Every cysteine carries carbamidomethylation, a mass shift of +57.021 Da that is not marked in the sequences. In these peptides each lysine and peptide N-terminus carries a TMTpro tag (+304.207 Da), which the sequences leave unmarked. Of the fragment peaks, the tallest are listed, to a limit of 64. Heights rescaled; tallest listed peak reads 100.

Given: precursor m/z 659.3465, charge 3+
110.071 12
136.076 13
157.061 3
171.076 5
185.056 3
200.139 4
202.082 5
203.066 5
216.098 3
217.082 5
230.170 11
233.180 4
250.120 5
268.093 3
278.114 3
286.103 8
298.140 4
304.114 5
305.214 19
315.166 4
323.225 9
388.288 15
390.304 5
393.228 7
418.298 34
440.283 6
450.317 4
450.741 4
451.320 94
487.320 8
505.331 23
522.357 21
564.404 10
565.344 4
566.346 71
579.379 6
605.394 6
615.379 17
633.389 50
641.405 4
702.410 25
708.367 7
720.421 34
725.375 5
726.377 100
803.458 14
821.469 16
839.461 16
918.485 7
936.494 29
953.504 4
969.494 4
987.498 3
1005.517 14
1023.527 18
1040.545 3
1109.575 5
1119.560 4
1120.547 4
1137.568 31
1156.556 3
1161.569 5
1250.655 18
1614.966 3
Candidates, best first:
1) LSQSTDSNLCDK (very strong)
PTMs: only the fixed ones | Chemical formula: C69[13C]14H140N18[15N]4O30S | Calculated monoisotopic mass: 1975.0178 Da | Backbone bonds with an ion: 11 of 11 | Precursor neutral mass: 1975.018 Da | Stretches of unproven order: none
Matched peaks:
110.071 12 ?
136.076 13 ?
157.061 3 ?
171.076 5 ?
185.056 3 int DS-H2O
200.139 4 ?
202.082 5 int SN
203.066 5 int DS
216.098 3 int SQ
217.082 5 int TD
230.170 11 ?
233.180 4 ?
250.120 5 ?
268.093 3 ?
278.114 3 ?
286.103 8 int STD-H2O
298.140 4 ?
304.114 5 int STD
305.214 19 whole tag
315.166 4 int SNL
323.225 9 ?
388.288 15 ?
390.304 5 a(1)
393.228 7 ?
418.298 34 b(1)
440.283 6 ?
450.317 4 ?
450.741 4 ?
451.320 94 y(1)
487.320 8 b(2)-H2O
505.331 23 b(2)
522.357 21 ?
564.404 10 ?
565.344 4 ?
566.346 71 y(2)
579.379 6 ?
605.394 6 a(3)
615.379 17 b(3)-H2O
633.389 50 b(3)
641.405 4 ?
702.410 25 b(4)-H2O
708.367 7 y(3)-H2O
720.421 34 b(4)
725.375 5 ?
726.377 100 y(3)
803.458 14 b(5)-H2O
821.469 16 b(5)
839.461 16 y(4)
918.485 7 b(6)-H2O
936.494 29 b(6)
953.504 4 y(5)
969.494 4 ?
987.498 3 ?
1005.517 14 b(7)-H2O
1023.527 18 b(7)
1040.545 3 y(6)
1109.575 5 a(8)
1119.560 4 b(8)-H2O
1120.547 4 b(8)-NH3
1137.568 31 b(8)
1156.556 3 ?
1161.569 5 ?
1250.655 18 b(9)
1614.966 3 ?

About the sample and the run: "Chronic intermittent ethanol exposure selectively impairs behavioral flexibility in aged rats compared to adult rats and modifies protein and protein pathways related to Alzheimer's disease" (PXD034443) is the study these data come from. The sample comes from Rattus norvegicus. The sample: material: hippocampus; time: young adult (8 weeks old at start); tmt mix: ethanol gavage and water gavage rats; fraction: 23. The protease here was trypsin. Instrument | Q Exactive HF.